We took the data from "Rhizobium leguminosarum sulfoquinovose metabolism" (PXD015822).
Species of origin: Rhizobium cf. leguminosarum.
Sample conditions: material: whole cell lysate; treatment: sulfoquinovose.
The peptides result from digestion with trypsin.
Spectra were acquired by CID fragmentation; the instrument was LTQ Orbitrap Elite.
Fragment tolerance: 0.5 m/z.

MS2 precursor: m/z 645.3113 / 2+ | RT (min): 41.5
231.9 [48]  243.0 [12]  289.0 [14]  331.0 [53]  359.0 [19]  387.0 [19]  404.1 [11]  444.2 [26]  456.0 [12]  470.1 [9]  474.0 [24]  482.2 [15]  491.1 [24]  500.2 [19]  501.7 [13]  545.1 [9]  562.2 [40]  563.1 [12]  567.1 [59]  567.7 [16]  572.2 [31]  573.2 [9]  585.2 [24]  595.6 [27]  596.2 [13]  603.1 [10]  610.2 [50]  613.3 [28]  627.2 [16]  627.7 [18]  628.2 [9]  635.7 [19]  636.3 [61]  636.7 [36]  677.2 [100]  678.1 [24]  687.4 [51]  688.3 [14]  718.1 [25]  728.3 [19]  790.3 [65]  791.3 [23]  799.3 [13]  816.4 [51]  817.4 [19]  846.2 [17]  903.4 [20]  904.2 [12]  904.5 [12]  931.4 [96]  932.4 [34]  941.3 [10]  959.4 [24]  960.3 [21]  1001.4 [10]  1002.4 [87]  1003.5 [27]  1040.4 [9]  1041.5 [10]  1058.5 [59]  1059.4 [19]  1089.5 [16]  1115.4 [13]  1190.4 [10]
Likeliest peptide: VGMADEDQIVGR, 99%
Modifications: none; Elemental formula: C52H88N16O20S; Theoretical neutral mass: 1288.6082 Da; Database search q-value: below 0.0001; Neutral mass: 1288.608 Da; Stretches of unproven order: none
Annotation: 931.4 is y8, 1002.4 is y9, 636.3 is p-H2O²⁺, 567.1 is y10²⁺, 1058.5 is b10, 331.0 is y3, 816.4 is y7, 687.4 is y6, 231.9 is y2, 932.4 is y8 13C, 572.2 is y5, 1003.5 is y9 13C, 444.2 is y4, 718.1 is b7, 474.0 is b5, 585.2 is b6-H2O, 959.4 is b9, 1059.4 is b10 13C, 359.0 is b4, 817.4 is y7 13C, 846.2 is b8, 688.3 is y6 13C, 501.7 is y9²⁺, 1115.4 is b11, 799.3 is y7-NH3, 456.0 is b5-H2O, 1041.5 is b10-NH3, 941.3 is b9-H2O, 603.1 is b6, 1190.4 is y11, 573.2 is y5 13C, 1040.4 is b10-H2O